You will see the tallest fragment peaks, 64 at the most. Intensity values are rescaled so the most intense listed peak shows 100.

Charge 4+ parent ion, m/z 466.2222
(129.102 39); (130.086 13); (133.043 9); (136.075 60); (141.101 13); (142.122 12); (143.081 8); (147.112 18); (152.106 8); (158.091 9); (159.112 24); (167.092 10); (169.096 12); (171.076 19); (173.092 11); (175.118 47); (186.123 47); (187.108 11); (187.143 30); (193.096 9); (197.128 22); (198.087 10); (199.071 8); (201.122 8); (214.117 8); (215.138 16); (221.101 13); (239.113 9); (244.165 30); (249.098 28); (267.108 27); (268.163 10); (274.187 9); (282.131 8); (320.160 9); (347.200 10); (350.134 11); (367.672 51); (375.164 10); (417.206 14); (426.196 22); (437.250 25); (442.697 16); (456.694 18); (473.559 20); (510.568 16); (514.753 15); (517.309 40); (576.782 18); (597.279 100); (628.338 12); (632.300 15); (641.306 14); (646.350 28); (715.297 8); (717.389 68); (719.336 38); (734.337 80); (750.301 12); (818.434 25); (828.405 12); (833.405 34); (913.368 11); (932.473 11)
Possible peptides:
1. QSVEHEGYVVHC[Carbamidomethyl]YVR [confident, 99%]
Mass error: +1.1 ppm; Intensity explained: 54%; Backbone bonds with an ion: 10 of 14; Precursor neutral mass: 1860.860 Da; Order not shown by the fragments: Q1-E4, G7-Y8
Peak annotations:
  597.28 y4
  734.34 y5
  136.08 immonium Y
  367.67 y5++
  175.12 y1
  833.41 y6
  249.10 int(EH-H2O)
  267.11 int(EH)
  437.25 y3
  159.11 int(SV-CO)
  426.20 b4-H2O
  473.56 y11+++
  456.69 b8-H2O++
  576.78 y9++
  632.30 y10-H2O++
  641.31 y10++
  417.21 y6++
  169.10 int(SV-H2O)
  750.30 b7-NH3
  913.37 b8-NH3
  350.13 int(EGY)
  187.11 int(SV)
  932.47 y7
  375.16 b7-H2O++
  198.09 b2-H2O
  158.09 y1-NH3
  320.16 int(GYV)
  239.11 int(EH-CO)
  274.19 y2
  133.04 immonium C(cam)
  199.07 b2-NH3
  282.13 b5-H2O++
Probable second peptide in the scan: LTAEGIATR [z=2] - b2 215.14, y3 347.20, y5 517.31, y6 646.35, y7 717.39, y8 818.43

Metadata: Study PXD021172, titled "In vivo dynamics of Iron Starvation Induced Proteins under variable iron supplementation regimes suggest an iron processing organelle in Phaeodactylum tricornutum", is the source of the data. Biological source: Phaeodactylum tricornutum. Digested with trypsin. Source instrument: Q Exactive Plus.